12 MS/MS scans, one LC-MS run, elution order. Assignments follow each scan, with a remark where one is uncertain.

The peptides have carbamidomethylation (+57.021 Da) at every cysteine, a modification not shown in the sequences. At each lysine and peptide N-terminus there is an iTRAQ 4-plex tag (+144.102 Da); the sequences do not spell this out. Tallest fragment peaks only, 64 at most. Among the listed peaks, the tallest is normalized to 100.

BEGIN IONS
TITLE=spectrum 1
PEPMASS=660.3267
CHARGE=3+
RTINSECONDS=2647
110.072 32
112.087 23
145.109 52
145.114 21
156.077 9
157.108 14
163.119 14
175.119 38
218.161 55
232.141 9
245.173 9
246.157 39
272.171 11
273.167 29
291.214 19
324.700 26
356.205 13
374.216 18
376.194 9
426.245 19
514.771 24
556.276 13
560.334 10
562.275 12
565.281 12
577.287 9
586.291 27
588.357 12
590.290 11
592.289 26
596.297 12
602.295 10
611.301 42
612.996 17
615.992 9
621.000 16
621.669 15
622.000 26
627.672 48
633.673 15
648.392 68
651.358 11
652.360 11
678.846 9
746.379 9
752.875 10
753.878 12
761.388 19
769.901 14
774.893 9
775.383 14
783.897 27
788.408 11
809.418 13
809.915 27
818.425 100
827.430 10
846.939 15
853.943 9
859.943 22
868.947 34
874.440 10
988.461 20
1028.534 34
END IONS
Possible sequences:
#1 TPS[Phospho]LGRDGAHDKGSGR	very high, 98%
PTMs: phosphorylation on S3 | Explained intensity: 45% | Source protein: FERM domain-containing protein 4A (Frmd4a, Q8BIE6) | Precursor neutral mass: 1977.958 Da
Ion assignments:
* 818.425 = y_15-H3PO4++
* 648.392 = y_5
* 218.161 = a_1
* 145.109 = cleaved tag
* 627.672 = prec-H3PO4+++
* 246.157 = b_1
* 175.119 = y_1
* 1028.534 = y_9
* 110.072 = Imm-H
* 324.700 = y_5++
* 514.771 = y_9++
* 112.087 = Imm-R-NH3
* 157.108 = y_1-H2O
* 769.901 = y_14-H3PO4++
* 678.846 = y_12++
* 232.141 = y_2
* 376.194 = y_4
* 853.943 = b_15-H3PO4++

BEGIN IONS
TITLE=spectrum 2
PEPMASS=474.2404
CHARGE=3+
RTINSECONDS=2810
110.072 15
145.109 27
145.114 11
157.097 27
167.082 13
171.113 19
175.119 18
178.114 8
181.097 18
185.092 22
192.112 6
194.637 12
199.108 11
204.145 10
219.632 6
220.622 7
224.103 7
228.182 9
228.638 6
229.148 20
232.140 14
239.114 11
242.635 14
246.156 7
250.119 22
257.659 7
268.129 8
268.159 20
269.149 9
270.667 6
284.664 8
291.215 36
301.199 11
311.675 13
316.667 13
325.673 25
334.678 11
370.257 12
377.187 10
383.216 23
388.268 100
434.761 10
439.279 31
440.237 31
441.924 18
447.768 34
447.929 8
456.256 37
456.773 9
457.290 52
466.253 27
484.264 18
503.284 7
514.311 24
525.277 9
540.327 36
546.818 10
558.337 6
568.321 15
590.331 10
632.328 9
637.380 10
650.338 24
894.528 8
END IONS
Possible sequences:
#1 THTPSPTS[Phospho]PK	very high, 98%
PTMs: phosphorylation on S8 | Explained intensity: 41% | Source protein: Adenylyl cyclase-associated protein 2 (Cap2, Q9CYT6) | Precursor neutral mass: 1419.699 Da
Ion assignments:
* 388.268 = y_2
* 457.290 = y_3-H3PO4
* 291.215 = y_1
* 466.253 = b_3-H2O
* 145.109 = cleaved tag
* 325.673 = b_5-H2O++
* 650.338 = b_5-H2O
* 383.216 = b_2
* 229.148 = y_3-H3PO4++
* 484.264 = b_3
* 110.072 = Imm-H
* 242.635 = b_3++
* 194.637 = y_2++
* 370.257 = y_2-H2O
* 334.678 = b_5++
* 377.187 = y_5++
* 246.156 = b_1
* 558.337 = y_4-H3PO4
* 192.112 = b_2++

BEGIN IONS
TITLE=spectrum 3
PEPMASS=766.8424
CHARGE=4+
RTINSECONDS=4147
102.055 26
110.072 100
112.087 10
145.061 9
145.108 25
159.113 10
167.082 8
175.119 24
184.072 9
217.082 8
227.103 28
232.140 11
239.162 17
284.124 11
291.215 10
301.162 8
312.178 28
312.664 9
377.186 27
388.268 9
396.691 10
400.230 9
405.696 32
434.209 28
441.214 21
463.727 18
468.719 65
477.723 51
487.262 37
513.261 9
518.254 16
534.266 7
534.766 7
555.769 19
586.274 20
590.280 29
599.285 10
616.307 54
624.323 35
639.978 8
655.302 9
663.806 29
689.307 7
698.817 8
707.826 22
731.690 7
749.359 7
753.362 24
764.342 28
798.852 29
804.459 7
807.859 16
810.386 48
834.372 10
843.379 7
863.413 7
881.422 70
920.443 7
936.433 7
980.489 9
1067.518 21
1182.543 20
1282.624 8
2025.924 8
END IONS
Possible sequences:
#1 TSPADHGGSVGSESGGSAVDSVAGEHSVS[Phospho]GR	very high, 98%
PTMs: phosphorylation on S29 | Explained intensity: 79% | Source protein: E3 ubiquitin-protein ligase UBR4 (Ubr4, A2AN08) | Precursor neutral mass: 3063.340 Da
Ion assignments:
* 110.072 = Imm-H
* 881.422 = y_9-H3PO4
* 468.719 = b_9-H2O++
* 616.307 = b_5
* 477.723 = b_9++
* 810.386 = b_7
* 487.262 = y_5-H3PO4
* 624.323 = y_6-H3PO4
* 405.696 = b_7++
* 798.852 = b_17-H2O++
* 590.280 = b_12-H2O++
* 663.806 = b_13++
* 434.209 = b_8++
* 764.342 = b_16++
* 377.186 = b_6++
* 102.055 = Imm-E
* 145.108 = cleaved tag
* 175.119 = y_1
* 753.362 = b_6
* 441.214 = y_9-H3PO4++
* 1067.518 = y_11-H3PO4
* 1182.543 = y_12-H3PO4
* 555.769 = b_11++
* 807.859 = b_17++
* 518.254 = b_10-H2O++
* 232.140 = y_2
* 284.124 = internal-PAD
* 834.372 = b_18-H2O++
* 599.285 = b_12++
* 396.691 = b_7-H2O++
* 112.087 = Imm-R-NH3
* 312.664 = y_6-H3PO4++
* 980.489 = y_10-H3PO4
* 400.230 = y_4-H3PO4
* 145.061 = internal-GS
* 301.162 = y_3-H3PO4
* 217.082 = internal-SE
* 843.379 = b_18++
* 936.433 = b_9-H2O
* 534.766 = y_11-H3PO4++ isotope
* 534.266 = y_11-H3PO4++

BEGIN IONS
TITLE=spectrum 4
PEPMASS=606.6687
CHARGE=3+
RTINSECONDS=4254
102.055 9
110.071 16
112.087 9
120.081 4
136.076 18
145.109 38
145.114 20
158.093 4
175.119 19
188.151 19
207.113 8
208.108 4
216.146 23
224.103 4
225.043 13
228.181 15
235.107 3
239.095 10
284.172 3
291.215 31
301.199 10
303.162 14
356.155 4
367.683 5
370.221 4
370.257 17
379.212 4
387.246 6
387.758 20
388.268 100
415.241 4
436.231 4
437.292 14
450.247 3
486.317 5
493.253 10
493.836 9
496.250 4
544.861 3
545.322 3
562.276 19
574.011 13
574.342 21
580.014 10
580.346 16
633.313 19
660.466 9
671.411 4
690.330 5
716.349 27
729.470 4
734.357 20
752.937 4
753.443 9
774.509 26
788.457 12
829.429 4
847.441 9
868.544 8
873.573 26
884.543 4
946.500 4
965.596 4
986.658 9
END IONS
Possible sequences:
#1 AYGGS[Phospho]ATIVNKPK	high, 95%
#2 AYGGSAT[Phospho]IVNKPK	very low, 5%
The fragments leave the site open.
PTMs: phosphorylation on S5 | Explained intensity: 62% | Source protein: Transmembrane and coiled-coil domain protein 3 (Tmcc3, Q8R310) | Precursor neutral mass: 1816.984 Da
Ion assignments, assuming the first:
* 388.268 = y_2
* 145.109 = cleaved tag
* 291.215 = y_1
* 873.573 = y_5
* 774.509 = y_4
* 216.146 = b_1
* 574.342 = prec-H3PO4+++ isotope
* 734.357 = b_7-H3PO4
* 387.758 = y_4++
* 188.151 = a_1
* 633.313 = b_6-H3PO4
* 562.276 = b_5-H3PO4
* 136.076 = Imm-Y
* 370.257 = y_2-H2O
* 437.292 = y_5++
* 574.011 = prec-H3PO4+++
* 493.253 = b_4
* 847.441 = b_8-H3PO4
* 660.466 = y_3
* 986.658 = y_6
* 493.836 = y_6++
* 387.246 = internal-NK
* 486.317 = internal-VNK
* 436.231 = b_3
* 752.937 = y_12-H3PO4++
* 671.411 = y_11-H3PO4++
* 379.212 = b_2

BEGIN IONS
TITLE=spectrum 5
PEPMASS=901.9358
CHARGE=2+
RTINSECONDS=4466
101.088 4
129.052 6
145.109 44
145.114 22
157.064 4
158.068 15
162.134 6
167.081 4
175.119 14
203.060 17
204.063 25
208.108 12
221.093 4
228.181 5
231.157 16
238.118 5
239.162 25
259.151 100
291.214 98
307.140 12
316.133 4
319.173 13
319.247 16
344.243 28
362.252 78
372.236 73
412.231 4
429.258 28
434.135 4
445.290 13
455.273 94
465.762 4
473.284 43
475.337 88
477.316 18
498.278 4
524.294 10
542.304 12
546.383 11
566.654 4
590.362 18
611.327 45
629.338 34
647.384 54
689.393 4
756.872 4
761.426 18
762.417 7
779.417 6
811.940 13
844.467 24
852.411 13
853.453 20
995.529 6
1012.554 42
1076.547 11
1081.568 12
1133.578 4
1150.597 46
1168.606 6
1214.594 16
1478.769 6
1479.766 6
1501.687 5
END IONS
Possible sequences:
#1 NLTSS[Phospho]PAM[Oxidation]NGDLAK	moderate, 70%
#2 NLTS[Phospho]SPAM[Oxidation]NGDLAK	very low, 30%
The fragments leave the site open.
Source protein: 182 kDa tankyrase-1-binding protein (Tnks1bp1, P58871) | Precursor neutral mass: 1801.857 Da
Ion assignments, assuming the first:
* 259.151 = b_1
* 291.214 = y_1
* 455.273 = b_3-H2O
* 475.337 = y_3
* 362.252 = y_2
* 372.236 = b_2
* 647.384 = y_5
* 145.109 = cleaved tag
* 473.284 = b_3
* 1012.554 = y_9-CH4SO
* 629.338 = b_5-H3PO4
* 344.243 = a_2
* 844.467 = y_7-CH4SO
* 761.426 = y_6
* 590.362 = y_4
* 231.157 = a_1
* 445.290 = a_3
* 542.304 = b_4-H2O
* 1076.547 = y_9
* 434.135 = internal-M[Oxidation]NGD
* 316.133 = internal-PAM[Oxidation]

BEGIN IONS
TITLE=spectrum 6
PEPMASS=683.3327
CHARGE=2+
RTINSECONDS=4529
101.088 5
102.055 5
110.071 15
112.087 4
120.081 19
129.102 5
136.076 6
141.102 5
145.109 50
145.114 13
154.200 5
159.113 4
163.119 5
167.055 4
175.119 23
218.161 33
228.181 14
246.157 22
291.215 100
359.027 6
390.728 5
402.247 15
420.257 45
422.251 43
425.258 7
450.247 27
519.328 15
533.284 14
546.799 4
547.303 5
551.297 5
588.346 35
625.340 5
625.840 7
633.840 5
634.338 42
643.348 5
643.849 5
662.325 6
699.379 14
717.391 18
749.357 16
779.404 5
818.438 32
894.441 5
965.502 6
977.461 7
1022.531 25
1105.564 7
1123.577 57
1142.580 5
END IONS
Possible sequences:
#1 TGFTES[Phospho]VEK	very high, 99%
PTMs: phosphorylation on S6 | Explained intensity: 69% | Source protein: Pericentriolar material 1 protein (Pcm1, Q9R0L6) | Precursor neutral mass: 1364.651 Da
Ion assignments:
* 291.215 = y_1
* 145.109 = cleaved tag
* 420.257 = y_2
* 422.251 = a_3
* 634.338 = prec-H3PO4++
* 588.346 = y_4-H3PO4
* 218.161 = a_1
* 818.438 = y_6-H3PO4
* 450.247 = b_3
* 1022.531 = y_8-H3PO4
* 246.157 = b_1
* 120.081 = Imm-F
* 717.391 = y_5-H3PO4
* 749.357 = b_6-H3PO4
* 402.247 = y_2-H2O
* 519.328 = y_3
* 533.284 = b_4-H2O
* 977.461 = b_8-H3PO4
* 662.325 = b_5-H2O
* 965.502 = y_7-H3PO4
* 102.055 = Imm-E
* 551.297 = b_4

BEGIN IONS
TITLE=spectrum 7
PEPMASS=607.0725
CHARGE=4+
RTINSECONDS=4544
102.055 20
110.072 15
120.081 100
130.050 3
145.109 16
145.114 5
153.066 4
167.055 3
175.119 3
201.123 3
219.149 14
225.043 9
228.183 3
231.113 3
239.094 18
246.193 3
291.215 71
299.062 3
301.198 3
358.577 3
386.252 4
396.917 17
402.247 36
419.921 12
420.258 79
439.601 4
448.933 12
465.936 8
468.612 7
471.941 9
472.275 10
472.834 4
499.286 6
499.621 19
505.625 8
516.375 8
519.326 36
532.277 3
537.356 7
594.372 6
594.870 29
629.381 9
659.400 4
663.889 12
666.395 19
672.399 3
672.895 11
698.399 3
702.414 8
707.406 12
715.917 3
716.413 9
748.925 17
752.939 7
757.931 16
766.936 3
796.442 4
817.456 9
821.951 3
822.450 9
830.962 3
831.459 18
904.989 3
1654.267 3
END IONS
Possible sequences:
#1 VKVGKEDS[Phospho]SSTEFVEK	high, 90%
#2 VKVGKEDSS[Phospho]STEFVEK	very low, 5%
The fragments leave the site open.
PTMs: phosphorylation on S8 | Explained intensity: 61% | Source protein: Sorting nexin-2 (Snx2, Q9CWK8) | Precursor neutral mass: 2424.261 Da
Ion assignments, assuming the first:
* 120.081 = Imm-F
* 420.258 = y_2
* 291.215 = y_1
* 519.326 = y_3
* 402.247 = y_2-H2O
* 594.870 = b_7++
* 102.055 = Imm-E
* 666.395 = y_4
* 831.459 = b_12-H3PO4++
* 396.917 = b_7+++
* 145.109 = cleaved tag
* 672.895 = b_9-H3PO4++
* 629.381 = b_8-H3PO4++
* 716.413 = b_10-H3PO4++
* 516.375 = b_2
* 537.356 = b_6++
* 472.834 = b_5++
* 904.989 = b_13-H3PO4++
* 358.577 = b_6+++
* 766.936 = b_11-H3PO4++

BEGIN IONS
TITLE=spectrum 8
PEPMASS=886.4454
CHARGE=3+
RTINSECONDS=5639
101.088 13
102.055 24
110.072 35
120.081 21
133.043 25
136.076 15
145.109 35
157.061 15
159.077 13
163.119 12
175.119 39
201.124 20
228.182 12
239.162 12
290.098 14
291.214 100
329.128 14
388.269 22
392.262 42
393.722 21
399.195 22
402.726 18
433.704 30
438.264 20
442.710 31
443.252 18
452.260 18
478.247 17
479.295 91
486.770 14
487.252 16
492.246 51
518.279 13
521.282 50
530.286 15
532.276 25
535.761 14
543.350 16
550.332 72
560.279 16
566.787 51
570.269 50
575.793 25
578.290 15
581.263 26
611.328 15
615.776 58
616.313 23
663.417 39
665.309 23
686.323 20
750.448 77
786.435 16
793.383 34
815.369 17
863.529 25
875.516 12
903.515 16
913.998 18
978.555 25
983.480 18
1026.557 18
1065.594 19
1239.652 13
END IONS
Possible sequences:
#1 KGS[Phospho]SSSVCSVASSSDISLASTK	very low, 30%
#2 KGSSS[Phospho]SVCSVASSSDISLASTK	very low, 30%
#3 KGSS[Phospho]SSVCSVASSSDISLASTK	very low, 25%
#4 KGSSSS[Phospho]VCSVASSSDISLASTK	very low, 15%
The fragments leave the site open.
Source protein: E3 ubiquitin-protein ligase HECTD1 (Hectd1, Q69ZR2) | Precursor neutral mass: 2656.314 Da
Ion assignments, assuming the first:
* 291.214 = y_1
* 479.295 = y_3
* 750.448 = y_6
* 550.332 = y_4
* 615.776 = b_9-H2O++
* 492.246 = b_7-H2O++
* 392.262 = y_2
* 663.417 = y_5
* 145.109 = cleaved tag
* 442.710 = b_6-H2O++
* 581.263 = b_8++
* 978.555 = y_8
* 133.043 = Imm-C(cam)
* 575.793 = b_9-H3PO4++
* 863.529 = y_7
* 532.276 = b_8-H3PO4++
* 665.309 = b_10-H2O++
* 399.195 = b_5-H2O++
* 201.124 = internal-IS
* 1065.594 = y_9
* 983.480 = b_7-H2O
* 402.726 = b_6-H3PO4++
* 452.260 = b_7-H3PO4++
* 543.350 = b_3-H3PO4
* 903.515 = b_7-H3PO4
* 611.328 = y_11-H2O++
* 290.098 = internal-SSD
* 159.077 = internal-AS
* 1239.652 = y_11

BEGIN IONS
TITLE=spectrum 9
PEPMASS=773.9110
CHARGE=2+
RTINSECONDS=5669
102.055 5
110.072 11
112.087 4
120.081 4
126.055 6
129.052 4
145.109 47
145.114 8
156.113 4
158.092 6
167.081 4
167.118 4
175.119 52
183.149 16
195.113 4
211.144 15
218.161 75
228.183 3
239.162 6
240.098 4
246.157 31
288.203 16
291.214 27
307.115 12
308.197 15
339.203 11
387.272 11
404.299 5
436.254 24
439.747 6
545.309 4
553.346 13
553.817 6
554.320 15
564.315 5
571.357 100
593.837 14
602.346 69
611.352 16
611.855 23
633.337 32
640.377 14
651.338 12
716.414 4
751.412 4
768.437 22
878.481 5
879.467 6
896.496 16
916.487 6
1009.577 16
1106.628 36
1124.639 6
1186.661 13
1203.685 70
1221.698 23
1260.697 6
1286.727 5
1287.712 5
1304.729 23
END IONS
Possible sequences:
#1 TPPLQQS[Phospho]PSVIR	very high, 98%
PTMs: phosphorylation on S7 | Explained intensity: 70% | Source protein: DENN domain-containing protein 5A (Dennd5a, Q6PAL8) | Precursor neutral mass: 1545.807 Da
Ion assignments:
* 571.357 = y_5
* 218.161 = a_1
* 1203.685 = y_11-H3PO4
* 602.346 = y_11-H3PO4++
* 175.119 = y_1
* 145.109 = cleaved tag
* 1106.628 = y_10-H3PO4
* 246.157 = b_1
* 436.254 = internal-PPLQ
* 768.437 = y_7-H3PO4
* 1009.577 = y_9-H3PO4
* 896.496 = y_8-H3PO4
* 183.149 = internal-PL-CO
* 288.203 = y_2
* 308.197 = internal-PPL
* 211.144 = internal-PL
* 640.377 = y_6-H3PO4
* 553.346 = b_4
* 651.338 = y_11++
* 339.203 = internal-PLQ
* 387.272 = y_3
* 158.092 = y_1-NH3
* 553.817 = y_10-H3PO4++
* 878.481 = b_7-H3PO4
* 564.315 = internal-PPLQQ
* 195.113 = internal-PP
* 167.118 = internal-PP-CO
* 112.087 = Imm-R-NH3

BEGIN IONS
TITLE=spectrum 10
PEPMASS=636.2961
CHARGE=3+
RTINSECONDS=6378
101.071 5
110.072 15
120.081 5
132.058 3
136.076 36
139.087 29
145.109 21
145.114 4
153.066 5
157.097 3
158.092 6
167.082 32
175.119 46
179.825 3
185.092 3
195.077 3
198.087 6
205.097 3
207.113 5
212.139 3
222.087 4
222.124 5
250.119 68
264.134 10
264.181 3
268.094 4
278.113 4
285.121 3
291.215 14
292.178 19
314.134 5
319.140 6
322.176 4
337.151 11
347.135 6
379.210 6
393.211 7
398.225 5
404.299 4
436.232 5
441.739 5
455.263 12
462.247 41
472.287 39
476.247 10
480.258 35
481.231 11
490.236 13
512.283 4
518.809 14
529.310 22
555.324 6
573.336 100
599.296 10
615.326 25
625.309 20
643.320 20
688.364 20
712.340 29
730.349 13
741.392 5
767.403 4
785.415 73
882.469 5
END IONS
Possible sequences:
#1 FSTYSQS[Phospho]PPDTPSLR	very high, 99%
PTMs: phosphorylation on S7 | Explained intensity: 68% | Source protein: Rho family-interacting cell polarization regulator 1 (Ripor1, Q68FE6) | Precursor neutral mass: 1905.866 Da
Ion assignments:
* 573.336 = y_5
* 785.415 = y_7
* 175.119 = y_1
* 462.247 = b_3-H2O
* 472.287 = y_4
* 136.076 = Imm-Y
* 480.258 = b_3
* 167.082 = internal-PS-H2O
* 712.340 = b_5-H2O
* 615.326 = a_4
* 145.109 = cleaved tag
* 625.309 = b_4-H2O
* 688.364 = y_6
* 643.320 = b_4
* 292.178 = b_1
* 730.349 = b_5
* 455.263 = y_4-NH3
* 476.247 = y_9-H3PO4++
* 393.211 = y_7++
* 379.210 = b_2
* 555.324 = y_5-H2O
* 158.092 = y_1-NH3
* 441.739 = y_8++
* 882.469 = y_8
* 101.071 = Imm-Q
* 120.081 = Imm-F
* 314.134 = internal-PDT
* 767.403 = y_7-H2O
* 185.092 = internal-PS
* 157.097 = internal-PS-CO
* 264.181 = a_1

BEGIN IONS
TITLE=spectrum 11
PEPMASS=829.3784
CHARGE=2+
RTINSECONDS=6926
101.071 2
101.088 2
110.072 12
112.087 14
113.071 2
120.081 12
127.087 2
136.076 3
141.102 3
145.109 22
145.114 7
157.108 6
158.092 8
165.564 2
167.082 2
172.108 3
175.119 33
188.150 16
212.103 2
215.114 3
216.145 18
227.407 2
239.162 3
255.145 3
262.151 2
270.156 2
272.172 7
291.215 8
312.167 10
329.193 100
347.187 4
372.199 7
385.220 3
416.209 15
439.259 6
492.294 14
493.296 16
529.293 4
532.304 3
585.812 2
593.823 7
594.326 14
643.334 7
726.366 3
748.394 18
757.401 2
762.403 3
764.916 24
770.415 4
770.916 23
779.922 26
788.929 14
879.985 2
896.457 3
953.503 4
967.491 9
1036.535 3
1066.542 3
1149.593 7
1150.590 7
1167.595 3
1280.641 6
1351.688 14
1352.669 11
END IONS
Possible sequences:
#1 AMS[Phospho]LNM[Oxidation]LNVDGPR	very high, 99%
PTMs: phosphorylation on S3 and oxidation on M6 | Explained intensity: 46% | Source protein: Kinesin light chain 3 (Klc3, Q91W40) | Precursor neutral mass: 1656.742 Da
Ion assignments:
* 329.193 = y_3
* 175.119 = y_1
* 145.109 = cleaved tag
* 216.145 = b_1
* 188.150 = a_1
* 416.209 = b_3-H3PO4
* 112.087 = Imm-R-NH3
* 312.167 = y_3-NH3
* 967.491 = y_9-CH4SO
* 158.092 = y_1-NH3
* 643.334 = b_5-H3PO4
* 272.172 = y_2
* 157.108 = y_1-H2O
* 347.187 = b_2
* 770.415 = y_7
* 529.293 = b_4-H3PO4
* 255.145 = y_2-NH3

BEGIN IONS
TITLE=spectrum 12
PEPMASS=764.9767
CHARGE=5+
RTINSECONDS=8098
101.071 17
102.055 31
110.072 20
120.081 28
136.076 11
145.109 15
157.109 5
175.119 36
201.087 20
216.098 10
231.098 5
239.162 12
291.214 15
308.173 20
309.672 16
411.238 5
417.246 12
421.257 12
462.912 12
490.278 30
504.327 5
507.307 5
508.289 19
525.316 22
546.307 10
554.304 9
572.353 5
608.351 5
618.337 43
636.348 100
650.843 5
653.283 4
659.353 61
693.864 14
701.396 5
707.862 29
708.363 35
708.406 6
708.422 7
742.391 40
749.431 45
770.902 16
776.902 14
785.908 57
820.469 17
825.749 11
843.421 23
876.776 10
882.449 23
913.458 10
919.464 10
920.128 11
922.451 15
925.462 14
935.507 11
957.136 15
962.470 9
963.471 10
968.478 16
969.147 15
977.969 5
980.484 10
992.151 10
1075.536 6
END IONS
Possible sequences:
#1 YLSQLAEEGLKETEGTDSPS[Phospho]PERGGIGPHLER	very high, 98%
PTMs: phosphorylation on S20 | Explained intensity: 64% | Source protein: RNA-binding protein 20 (Rbm20, Q3UQS8) | Precursor neutral mass: 3819.847 Da
Ion assignments:
* 636.348 = b_4
* 659.353 = y_12++
* 785.908 = y_15-H3PO4++
* 749.431 = b_5
* 618.337 = b_4-H2O
* 742.391 = y_14-H3PO4++
* 175.119 = y_1
* 102.055 = Imm-E
* 490.278 = b_3-H2O
* 843.421 = y_16-H3PO4++
* 201.087 = internal-AE
* 110.072 = Imm-H
* 308.173 = b_1
* 508.289 = b_3
* 101.071 = Imm-Q
* 820.469 = b_6
* 922.451 = y_18-H3PO4++
* 145.109 = cleaved tag
* 693.864 = y_13-H3PO4++
* 421.257 = b_2
* 417.246 = y_3
* 935.507 = y_9
* 136.076 = Imm-Y
* 546.307 = y_10++
* 216.098 = internal-SQ
* 554.304 = y_4
* 572.353 = internal-EGLK
* 411.238 = y_7++
* 231.098 = internal-ET
* 608.351 = a_4
* 650.843 = y_12-NH3++
* 157.109 = y_1-H2O

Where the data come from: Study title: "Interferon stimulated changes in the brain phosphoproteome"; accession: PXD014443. The sample was taken from Mus musculus. Sample conditions: material: primary astrocytes; extract: singly phosphorylated peptides; fraction: 2. The peptides result from digestion with trypsin. Instrument of acquisition: Q Exactive.